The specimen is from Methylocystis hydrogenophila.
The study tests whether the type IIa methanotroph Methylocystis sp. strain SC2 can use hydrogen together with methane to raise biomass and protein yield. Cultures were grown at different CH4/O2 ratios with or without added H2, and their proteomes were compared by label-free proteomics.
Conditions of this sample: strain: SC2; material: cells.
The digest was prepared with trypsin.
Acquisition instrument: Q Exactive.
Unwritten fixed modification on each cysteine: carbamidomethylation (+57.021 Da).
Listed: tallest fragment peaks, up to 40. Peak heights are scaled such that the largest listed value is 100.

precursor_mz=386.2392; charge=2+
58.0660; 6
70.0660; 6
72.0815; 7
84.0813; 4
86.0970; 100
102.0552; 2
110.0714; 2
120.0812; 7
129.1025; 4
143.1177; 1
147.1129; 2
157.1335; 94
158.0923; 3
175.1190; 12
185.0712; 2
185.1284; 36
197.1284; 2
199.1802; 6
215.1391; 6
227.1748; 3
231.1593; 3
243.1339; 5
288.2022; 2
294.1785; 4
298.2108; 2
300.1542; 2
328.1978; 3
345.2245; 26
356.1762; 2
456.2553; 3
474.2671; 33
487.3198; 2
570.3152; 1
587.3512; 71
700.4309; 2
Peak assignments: y1+ +R at 175.12, y2+ +L at 288.20, y3+ +G at 345.22, y4+ +E at 474.27, y5+ +L at 587.35, y5++ at 294.18, y6+ +L at 700.43, b2+ +AL at 185.13, b3+ +L at 298.21, y1-NH3+ at 158.09, y3-NH3+ at 328.20, y4-H2O+ at 456.26, a2+ at 157.13, int LL-CO at 199.18, int LE-CO at 215.14, int LL at 227.17, int LE at 243.13, int LEG at 300.15, L/I immonium at 86.10, E immonium at 102.06
Candidate peptides:
1) ALLEGLR (confidence 0.99)
PTMs: none; Calculated mass: 770.4650 Da; Backbone bonds with an ion: 6 of 6; Observed mass: 770.464 Da; Residues whose order the peaks leave open: none